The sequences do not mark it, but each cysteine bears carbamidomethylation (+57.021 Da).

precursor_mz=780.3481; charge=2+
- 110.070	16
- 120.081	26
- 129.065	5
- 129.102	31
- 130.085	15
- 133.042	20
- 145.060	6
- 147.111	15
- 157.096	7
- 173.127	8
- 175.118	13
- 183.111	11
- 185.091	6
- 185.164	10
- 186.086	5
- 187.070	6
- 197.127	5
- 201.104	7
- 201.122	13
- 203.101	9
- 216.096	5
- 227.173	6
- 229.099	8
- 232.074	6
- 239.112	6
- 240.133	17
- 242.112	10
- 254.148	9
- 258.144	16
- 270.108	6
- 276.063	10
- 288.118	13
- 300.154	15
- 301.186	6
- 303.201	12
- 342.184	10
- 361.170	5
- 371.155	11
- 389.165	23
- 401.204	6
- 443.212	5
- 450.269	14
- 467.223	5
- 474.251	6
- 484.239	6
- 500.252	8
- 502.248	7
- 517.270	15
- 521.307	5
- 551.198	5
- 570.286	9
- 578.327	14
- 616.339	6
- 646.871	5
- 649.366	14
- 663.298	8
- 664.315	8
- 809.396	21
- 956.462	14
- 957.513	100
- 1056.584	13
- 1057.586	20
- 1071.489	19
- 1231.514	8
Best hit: ISGACDFCAGAFGVK
Estimated probability: 99%
Modified residues: only the fixed ones
Monoisotopic mass: 1558.6908 Da
Precursor error: -5.9 ppm
Share of listed intensity explained: 39%
Backbone bonds with an ion: 12 of 14
Protein: DsrE family protein (NITMOv2_4227, A0A0K2GI45)
Position in protein: 71-85
Protein's organism: Nitrospira moscoviensis
Stretches of unproven order: I1-S2, G13-V14
Fragment matches:
120.081	imm. F
129.102	y1-H2O+
130.085	y1-NH3+
133.042	imm. C(cam)
147.111	y1+
173.127	a2+
183.111	b2-H2O+
201.122	b2+
216.096	int(SGA)
240.133	b3-H2O+
258.144	b3+
303.201	y3+
450.269	y4+
521.307	y5+
578.327	y6+
649.366	y7+
809.396	y8+
956.462	y9+
1071.489	y10+
1231.514	y11+
Another precursor seems to contribute: TTGEIVPMIVPSSAR (2+), giving y1+ 175.118, b2+ 203.101, b4+ 389.165, b5+ 502.248, y5+ 517.270, y6+ 616.339, y9+ 957.513, y10+ 1056.584

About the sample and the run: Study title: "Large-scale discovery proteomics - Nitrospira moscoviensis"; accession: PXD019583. Organism: Nitrospira moscoviensis. Sample conditions: run type: fraction series; strain: M-1; genome: NZ_CP011801.1; material: cells; medium: NOB mineral salts medium with nitrite; setting: membrane bioreactor, steady state; extract: soluble protein fraction, high pH reversed-phase fractionated; fraction: high pH fraction 6. The peptides result from digestion with trypsin. Instrument: Q Exactive.